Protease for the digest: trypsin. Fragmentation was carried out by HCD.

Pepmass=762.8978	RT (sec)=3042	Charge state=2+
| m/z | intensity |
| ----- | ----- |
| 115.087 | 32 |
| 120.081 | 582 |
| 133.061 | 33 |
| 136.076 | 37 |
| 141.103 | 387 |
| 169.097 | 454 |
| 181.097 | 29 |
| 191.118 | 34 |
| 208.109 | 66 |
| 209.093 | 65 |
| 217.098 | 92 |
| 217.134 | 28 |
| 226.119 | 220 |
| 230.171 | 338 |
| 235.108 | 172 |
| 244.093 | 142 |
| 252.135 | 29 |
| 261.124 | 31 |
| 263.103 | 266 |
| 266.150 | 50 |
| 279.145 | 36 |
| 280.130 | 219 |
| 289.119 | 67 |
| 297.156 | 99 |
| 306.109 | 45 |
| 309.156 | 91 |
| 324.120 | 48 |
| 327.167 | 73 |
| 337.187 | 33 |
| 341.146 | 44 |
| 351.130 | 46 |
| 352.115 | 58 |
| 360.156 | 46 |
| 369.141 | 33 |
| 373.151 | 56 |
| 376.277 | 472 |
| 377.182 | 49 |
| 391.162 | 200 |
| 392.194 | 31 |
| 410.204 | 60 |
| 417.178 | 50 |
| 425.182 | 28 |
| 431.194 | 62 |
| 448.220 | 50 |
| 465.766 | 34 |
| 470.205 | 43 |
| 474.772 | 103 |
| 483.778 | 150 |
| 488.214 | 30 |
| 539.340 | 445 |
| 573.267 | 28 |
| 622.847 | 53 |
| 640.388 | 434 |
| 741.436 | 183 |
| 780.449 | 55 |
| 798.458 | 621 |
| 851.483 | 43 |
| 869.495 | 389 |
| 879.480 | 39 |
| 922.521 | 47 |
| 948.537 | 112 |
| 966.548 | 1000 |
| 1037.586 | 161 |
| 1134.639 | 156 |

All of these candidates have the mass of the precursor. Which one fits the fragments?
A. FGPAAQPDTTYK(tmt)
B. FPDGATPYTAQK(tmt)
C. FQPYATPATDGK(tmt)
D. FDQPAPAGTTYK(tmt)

Candidate D, FDQPAPAGTTYK(tmt). The counts of b and y ions that match are 4 for A, 5 for B, 1 for C and 13 for D.

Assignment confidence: 0.99
Fragment annotation:
y7 966.548
y5 798.458
Imm-F 120.081
y1 376.277
internal PA 169.097
y2 539.340
y3 640.388
y6 869.495
internal PA-CO 141.103
cleaved tag 230.171
b2 263.103
internal QP 226.119
b3 391.162
y4 741.436
a2 235.108
y8 1037.586
y9 1134.639
y7²⁺ 483.778
internal DQ 244.093
y7-H2O 948.537
y7-H2O²⁺ 474.772
internal QPA 297.156
internal PAGT 327.167
b3-H2O 373.151
y5-H2O 780.449
y10-H2O²⁺ 622.847
internal PAP 266.150
internal DQP 341.146
b4-H2O 470.205
y6-H2O 851.483
Imm-Y 136.076
internal PAPA 337.187
b4 488.214